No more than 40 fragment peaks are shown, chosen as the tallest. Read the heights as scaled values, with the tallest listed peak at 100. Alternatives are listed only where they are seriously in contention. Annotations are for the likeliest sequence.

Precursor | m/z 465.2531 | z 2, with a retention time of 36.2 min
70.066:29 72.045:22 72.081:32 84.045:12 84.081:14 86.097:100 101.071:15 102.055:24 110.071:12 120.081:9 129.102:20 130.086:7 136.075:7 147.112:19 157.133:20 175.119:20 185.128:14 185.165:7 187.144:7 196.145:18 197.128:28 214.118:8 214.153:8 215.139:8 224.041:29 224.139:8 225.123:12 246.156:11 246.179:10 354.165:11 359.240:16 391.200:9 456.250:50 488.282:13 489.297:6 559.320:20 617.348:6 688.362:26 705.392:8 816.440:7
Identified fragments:
mz,ion
175.119,y1
246.156,y2
359.240,y3
488.282,y4
559.320,y5
688.362,y6
224.139,b2-18
225.123,b2-17
354.165,b3-17
101.071,a1
214.153,a2
456.250,precursor-18^2
157.133,int LA-28
185.128,int LA
84.045,immonium E-18
86.097,immonium L/I
102.055,immonium E
Plausible peptides:
- QLEAELAR (0.90)
Modifications: none; Formula: C39H68N12O14; Theoretical neutral mass: 928.4978 Da; Bonds covered: 6 of 7; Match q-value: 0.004; Source protein: Microtubule associated protein 7 (MAP7, A0AAF6DLK6); Residues: 554-561; Protein's organism: Bos taurus; Observed mass: 928.492 Da

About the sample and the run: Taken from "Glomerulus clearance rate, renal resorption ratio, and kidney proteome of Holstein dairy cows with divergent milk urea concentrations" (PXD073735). Origin (species): Bos taurus. The sample: strain: German Holstein; material: kidney cortex and medulla; medium: total mixed ration, 15% crude protein. Digestion of the proteins employed trypsin. Instrument used: Q Exactive HF.